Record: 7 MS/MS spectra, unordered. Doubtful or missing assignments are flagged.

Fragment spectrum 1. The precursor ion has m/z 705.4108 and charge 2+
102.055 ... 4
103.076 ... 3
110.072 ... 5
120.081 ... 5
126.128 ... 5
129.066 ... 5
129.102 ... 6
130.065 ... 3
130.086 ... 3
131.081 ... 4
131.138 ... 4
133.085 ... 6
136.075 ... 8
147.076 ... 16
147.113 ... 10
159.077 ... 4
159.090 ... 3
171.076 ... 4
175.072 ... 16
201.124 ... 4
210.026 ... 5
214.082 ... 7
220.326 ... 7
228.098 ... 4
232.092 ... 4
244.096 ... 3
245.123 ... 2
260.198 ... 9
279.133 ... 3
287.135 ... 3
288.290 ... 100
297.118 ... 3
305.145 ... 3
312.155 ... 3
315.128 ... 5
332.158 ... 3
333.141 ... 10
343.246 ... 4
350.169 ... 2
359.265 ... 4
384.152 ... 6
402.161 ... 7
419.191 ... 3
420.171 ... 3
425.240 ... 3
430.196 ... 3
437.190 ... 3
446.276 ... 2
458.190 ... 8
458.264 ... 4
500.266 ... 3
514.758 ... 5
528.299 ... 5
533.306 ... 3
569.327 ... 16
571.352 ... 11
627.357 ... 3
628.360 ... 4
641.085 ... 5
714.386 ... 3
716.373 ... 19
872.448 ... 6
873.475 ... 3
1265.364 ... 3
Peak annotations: no ion series assigned
Candidate: unassigned

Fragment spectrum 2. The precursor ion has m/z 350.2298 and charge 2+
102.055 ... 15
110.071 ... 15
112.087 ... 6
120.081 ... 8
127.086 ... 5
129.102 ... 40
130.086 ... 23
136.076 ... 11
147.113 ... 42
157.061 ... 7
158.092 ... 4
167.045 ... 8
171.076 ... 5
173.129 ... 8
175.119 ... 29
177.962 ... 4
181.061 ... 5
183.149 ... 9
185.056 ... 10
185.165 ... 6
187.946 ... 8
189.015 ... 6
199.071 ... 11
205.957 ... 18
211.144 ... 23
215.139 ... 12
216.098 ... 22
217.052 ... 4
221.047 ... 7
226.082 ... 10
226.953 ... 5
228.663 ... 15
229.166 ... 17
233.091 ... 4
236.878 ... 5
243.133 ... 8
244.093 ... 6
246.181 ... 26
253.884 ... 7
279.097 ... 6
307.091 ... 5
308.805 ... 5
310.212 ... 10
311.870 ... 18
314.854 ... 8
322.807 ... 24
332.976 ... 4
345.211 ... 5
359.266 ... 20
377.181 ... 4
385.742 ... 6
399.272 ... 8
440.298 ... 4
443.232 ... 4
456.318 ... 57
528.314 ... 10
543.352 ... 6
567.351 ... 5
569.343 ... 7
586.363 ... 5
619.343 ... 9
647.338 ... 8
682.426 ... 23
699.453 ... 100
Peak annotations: no ion series assigned
Candidate: no confident match

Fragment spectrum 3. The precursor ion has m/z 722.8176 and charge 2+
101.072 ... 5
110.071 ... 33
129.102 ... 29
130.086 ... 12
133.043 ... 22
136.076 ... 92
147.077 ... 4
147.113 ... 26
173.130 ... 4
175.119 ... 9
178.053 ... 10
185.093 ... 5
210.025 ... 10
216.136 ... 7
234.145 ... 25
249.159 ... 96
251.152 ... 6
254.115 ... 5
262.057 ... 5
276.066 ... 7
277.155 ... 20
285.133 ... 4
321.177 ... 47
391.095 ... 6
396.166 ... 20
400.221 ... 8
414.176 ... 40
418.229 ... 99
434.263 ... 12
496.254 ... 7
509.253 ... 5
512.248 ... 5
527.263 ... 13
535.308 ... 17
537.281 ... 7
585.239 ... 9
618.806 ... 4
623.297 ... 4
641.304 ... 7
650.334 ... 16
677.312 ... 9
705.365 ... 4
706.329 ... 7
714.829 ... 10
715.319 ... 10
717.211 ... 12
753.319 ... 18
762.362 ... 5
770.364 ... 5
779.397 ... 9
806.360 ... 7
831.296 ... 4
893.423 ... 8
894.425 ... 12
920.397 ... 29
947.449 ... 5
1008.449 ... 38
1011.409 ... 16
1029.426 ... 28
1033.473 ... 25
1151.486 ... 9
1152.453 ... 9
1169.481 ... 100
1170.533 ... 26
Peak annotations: no ion series assigned
Candidate: unidentified

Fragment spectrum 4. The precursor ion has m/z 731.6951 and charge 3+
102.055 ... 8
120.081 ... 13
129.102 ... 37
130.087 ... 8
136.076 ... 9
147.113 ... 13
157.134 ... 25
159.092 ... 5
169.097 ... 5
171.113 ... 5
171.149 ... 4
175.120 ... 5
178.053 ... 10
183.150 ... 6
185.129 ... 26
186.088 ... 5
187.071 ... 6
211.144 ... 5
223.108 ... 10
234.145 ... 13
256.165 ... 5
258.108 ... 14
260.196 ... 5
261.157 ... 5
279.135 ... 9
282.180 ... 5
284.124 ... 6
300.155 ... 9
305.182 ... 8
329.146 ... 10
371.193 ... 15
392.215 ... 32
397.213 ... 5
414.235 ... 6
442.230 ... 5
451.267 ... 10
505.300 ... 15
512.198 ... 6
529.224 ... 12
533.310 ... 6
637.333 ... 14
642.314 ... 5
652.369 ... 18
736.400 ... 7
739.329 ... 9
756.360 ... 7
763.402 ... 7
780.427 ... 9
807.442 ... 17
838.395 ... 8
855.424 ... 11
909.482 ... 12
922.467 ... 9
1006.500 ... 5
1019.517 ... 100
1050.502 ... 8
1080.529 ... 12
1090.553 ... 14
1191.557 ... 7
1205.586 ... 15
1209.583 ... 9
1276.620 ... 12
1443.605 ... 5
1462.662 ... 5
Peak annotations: no ion series assigned
Candidate: not identified

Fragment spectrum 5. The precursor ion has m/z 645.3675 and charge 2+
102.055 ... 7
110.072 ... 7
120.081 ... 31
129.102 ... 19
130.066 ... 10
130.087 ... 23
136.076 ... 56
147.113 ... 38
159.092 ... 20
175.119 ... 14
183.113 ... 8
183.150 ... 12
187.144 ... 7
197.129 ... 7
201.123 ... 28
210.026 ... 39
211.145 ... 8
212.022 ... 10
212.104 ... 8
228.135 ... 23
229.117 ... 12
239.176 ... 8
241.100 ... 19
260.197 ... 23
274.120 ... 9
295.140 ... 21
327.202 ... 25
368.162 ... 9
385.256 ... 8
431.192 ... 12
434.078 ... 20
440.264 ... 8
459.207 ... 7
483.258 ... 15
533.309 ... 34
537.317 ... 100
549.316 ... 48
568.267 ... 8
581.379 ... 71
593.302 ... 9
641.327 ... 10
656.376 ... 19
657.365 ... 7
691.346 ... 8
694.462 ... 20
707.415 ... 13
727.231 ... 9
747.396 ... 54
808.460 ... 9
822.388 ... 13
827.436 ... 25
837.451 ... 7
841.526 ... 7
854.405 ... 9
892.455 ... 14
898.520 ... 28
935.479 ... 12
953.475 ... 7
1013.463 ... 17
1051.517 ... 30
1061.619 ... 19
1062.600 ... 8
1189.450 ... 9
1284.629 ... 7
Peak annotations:
y1 175.12
y3 385.26
y5 581.38
y6 694.46
y7 841.53
y9 1061.62
b2 229.12
b4-H2O 431.19
b6-H2O 691.35
a1 102.06
a2 201.12
internal YGF 368.16
imm F 120.08
imm Y 136.08
Candidate: EVYGFLPVPLR
Certainty: 0.90
Runners-up: nothing close

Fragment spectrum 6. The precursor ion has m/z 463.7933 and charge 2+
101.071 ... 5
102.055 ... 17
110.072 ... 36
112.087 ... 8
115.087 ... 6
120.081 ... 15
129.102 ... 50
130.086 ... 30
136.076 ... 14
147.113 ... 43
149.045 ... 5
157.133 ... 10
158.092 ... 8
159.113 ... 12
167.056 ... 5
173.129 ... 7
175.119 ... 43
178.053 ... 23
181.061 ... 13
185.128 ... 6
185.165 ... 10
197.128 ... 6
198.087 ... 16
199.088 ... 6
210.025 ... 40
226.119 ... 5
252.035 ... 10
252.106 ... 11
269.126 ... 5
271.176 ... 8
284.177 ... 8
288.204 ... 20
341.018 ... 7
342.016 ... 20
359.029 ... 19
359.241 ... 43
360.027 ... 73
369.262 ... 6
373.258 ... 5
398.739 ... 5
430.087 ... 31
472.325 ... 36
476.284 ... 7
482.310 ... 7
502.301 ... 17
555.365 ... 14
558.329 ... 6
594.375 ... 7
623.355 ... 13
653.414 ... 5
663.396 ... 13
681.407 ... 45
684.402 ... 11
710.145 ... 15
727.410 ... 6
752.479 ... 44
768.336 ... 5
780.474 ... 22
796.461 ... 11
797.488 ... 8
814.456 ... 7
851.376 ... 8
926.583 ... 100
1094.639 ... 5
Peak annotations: no ion series assigned
Candidate: unassigned

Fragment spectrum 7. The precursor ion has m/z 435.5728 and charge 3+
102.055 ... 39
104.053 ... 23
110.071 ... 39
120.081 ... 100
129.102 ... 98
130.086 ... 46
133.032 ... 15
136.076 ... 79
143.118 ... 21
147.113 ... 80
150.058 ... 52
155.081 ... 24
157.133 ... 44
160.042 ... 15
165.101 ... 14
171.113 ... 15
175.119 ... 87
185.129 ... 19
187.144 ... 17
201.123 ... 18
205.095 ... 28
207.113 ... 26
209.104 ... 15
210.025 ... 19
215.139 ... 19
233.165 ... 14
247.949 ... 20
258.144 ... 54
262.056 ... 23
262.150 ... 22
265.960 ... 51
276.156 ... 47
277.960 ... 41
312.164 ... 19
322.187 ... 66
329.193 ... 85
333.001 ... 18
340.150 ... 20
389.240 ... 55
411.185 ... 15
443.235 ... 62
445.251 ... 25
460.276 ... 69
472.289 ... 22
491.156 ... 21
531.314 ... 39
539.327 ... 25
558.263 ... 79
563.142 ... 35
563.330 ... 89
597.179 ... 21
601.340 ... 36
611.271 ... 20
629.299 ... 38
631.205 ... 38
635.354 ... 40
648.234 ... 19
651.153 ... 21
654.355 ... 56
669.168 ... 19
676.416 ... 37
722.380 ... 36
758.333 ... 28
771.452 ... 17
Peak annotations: no ion series assigned
Candidate: none found

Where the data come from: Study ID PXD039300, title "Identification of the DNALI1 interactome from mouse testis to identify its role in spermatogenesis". Derived from Mus musculus. Anti-DNALI1 immunoprecipitation from mouse testis was analysed by LC-MS/MS to identify DNALI1-interacting proteins during spermatogenesis. Testis from Dnali1 knockout mice served as the negative control for the wild-type pull-down. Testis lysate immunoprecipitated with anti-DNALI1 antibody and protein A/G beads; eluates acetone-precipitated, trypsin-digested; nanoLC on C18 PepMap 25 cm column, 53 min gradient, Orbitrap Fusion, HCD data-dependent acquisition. The peptides come from proteins digested with trypsin. The peak lists were processed by MaxQuant, which moves fragments of known charge to their 1+ m/z.